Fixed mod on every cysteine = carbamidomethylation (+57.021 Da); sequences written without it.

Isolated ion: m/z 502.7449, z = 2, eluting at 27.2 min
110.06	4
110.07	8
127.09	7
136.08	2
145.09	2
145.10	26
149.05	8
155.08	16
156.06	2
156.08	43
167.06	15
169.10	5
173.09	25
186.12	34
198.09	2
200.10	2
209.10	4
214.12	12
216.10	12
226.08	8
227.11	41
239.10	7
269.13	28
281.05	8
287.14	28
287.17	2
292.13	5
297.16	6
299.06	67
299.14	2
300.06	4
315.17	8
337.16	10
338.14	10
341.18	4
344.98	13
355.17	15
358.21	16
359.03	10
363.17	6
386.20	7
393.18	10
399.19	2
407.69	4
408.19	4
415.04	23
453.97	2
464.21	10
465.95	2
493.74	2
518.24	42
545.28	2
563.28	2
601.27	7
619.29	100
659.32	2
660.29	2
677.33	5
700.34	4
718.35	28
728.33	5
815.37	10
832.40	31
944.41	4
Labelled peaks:
- 156.08: y1+ +H
- 227.11: y2+ +A
- 355.17: y3+ +Q
- 518.24: y4+ +Y
- 619.29: y5+ +T
- 718.35: y6+ +V
- 832.40: y7+ +N
- 173.09: b2+ +AT
- 287.14: b3+ +N
- 386.20: b4+ +V
- 209.10: y2-H2O+
- 337.16: y3-H2O+
- 338.14: y3-NH3+
- 601.27: y5-H2O+
- 700.34: y6-H2O+
- 815.37: y7-NH3+
- 407.69: y7-H2O++
- 408.19: y7-NH3++
- 155.08: b2-H2O+
- 269.13: b3-H2O+
- 145.10: a2+
- 358.21: a4+
- 493.74: parent-H2O++
- 186.12: int. NV-CO
- 198.09: int. TN-H2O
- 200.10: int. QA
- 214.12: int. NV
- 216.10: int. TN
- 292.13: int. YQ
- 297.16: int. TNV-H2O
- 315.17: int. TNV
- 363.17: int. YQA
- 393.18: int. TYQ
- 464.21: int. TYQA
- 110.07: imm(H)
- 136.08: imm(Y)
Proposed peptide: ATNVTYQAH
Match probability: 0.99
Modifications: none
Taxon: Homo sapiens
Measured neutral mass: 1003.475 Da
Order not shown by the fragments: A1-T2

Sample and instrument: Species sampled: Homo sapiens. Dissociation method: HCD.